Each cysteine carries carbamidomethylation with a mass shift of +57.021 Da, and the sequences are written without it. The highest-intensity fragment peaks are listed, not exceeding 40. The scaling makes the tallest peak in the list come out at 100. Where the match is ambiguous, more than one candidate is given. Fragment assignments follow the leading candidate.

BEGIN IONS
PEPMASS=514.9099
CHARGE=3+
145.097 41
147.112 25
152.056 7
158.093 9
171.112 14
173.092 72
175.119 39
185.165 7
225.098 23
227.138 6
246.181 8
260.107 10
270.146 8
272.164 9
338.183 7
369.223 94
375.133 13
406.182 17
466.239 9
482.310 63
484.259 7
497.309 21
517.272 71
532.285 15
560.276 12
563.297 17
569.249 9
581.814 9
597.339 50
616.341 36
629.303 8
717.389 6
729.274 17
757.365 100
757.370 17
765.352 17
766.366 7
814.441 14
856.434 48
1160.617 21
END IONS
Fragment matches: y4+ at 517.27; y1+ at 175.12; y5+ at 616.34; b3+ at 406.18; b5+ at 729.27; y7+ at 814.44; y1-NH3+ at 158.09; b4+ at 569.25; y6+ at 717.39
Sequence: [Delta:H(2)C(2)]-NQHYCPTVNVER
Estimated confidence: highly likely
Lower-ranked matches: n/a
Theoretical neutral mass: 1541.7045 Da; Precursor error: +2.2 ppm; Organism: Caenorhabditis elegans; Observed mass: 1541.708 Da; Order not shown by the fragments: N1-H3, N9-E11

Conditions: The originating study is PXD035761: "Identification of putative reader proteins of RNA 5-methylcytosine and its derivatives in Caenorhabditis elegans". The sample material stems from Caenorhabditis elegans. Conditions of this sample: material: whole worm lysate, RNA bait pulldown; time: gravid adult; medium: NGM plates with E. coli HB101. Protein digestion was performed with trypsin. Spectra were acquired on Q Exactive. The peak lists were processed by MaxQuant, which moves fragments of known charge to their 1+ m/z.